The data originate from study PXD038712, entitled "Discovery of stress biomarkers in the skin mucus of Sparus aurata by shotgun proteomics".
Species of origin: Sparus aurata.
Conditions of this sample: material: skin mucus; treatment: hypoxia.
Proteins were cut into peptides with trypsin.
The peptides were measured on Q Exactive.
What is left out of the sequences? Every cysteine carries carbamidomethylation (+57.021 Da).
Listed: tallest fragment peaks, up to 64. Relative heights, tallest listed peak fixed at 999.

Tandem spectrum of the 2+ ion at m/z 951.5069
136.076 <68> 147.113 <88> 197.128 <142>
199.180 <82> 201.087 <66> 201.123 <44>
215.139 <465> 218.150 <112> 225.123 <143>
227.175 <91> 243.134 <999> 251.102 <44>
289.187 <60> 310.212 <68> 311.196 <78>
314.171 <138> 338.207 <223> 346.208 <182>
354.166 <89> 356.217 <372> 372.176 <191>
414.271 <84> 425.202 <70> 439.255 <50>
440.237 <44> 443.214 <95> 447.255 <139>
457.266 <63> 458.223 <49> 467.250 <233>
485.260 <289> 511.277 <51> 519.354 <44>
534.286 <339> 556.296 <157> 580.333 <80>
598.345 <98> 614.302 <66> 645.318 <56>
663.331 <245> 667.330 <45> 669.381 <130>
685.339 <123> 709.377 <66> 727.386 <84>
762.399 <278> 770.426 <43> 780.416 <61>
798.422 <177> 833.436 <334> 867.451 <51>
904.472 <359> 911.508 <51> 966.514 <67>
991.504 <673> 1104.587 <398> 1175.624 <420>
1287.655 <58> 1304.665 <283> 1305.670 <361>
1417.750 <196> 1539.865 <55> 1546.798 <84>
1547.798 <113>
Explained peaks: 147.113: y1, 218.150: y2, 289.187: y3, 346.208: y4, 447.255: y5, 534.286: y6, 663.331: y7, 762.399: y8, 833.436: y9, 904.472: y10, 991.504: y11, 1104.587: y12, 1175.624: y13, 1304.665: y14, 1417.750: y15, 709.377: y15^2+, 1546.798: y16, 243.134: b2, 356.217: b3, 485.260: b4, 598.345: b5, 727.386: b6, 798.422: b7, 911.508: b8, 201.123: y2-NH3, 645.318: y7-H2O, 225.123: b2-H2O, 338.207: b3-H2O, 467.250: b4-H2O, 580.333: b5-H2O, 780.416: b7-H2O, 215.139: a2, 457.266: a4, 770.426: a7, 199.180: int LL-CO, 201.087: int EA, 227.175: int LL, 314.171: int LEA, 354.166: int ELE-H2O, 372.176: int ELE, 443.214: int ELEA, 1305.670: y14 isotope, 1547.798: y16 isotope
Peptide matches:
1. ELLELEALSAAVESTGAAK, 99%
Chemical formula: C82H140N20O31
Calculated monoisotopic mass: 1900.9993 Da
Precursor error: -0.0 ppm
Intensity explained: 85%
Backbone bonds with an ion: 17 of 18
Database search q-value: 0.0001
Measured neutral mass: 1900.999 Da
Order not shown by the fragments: E1-L2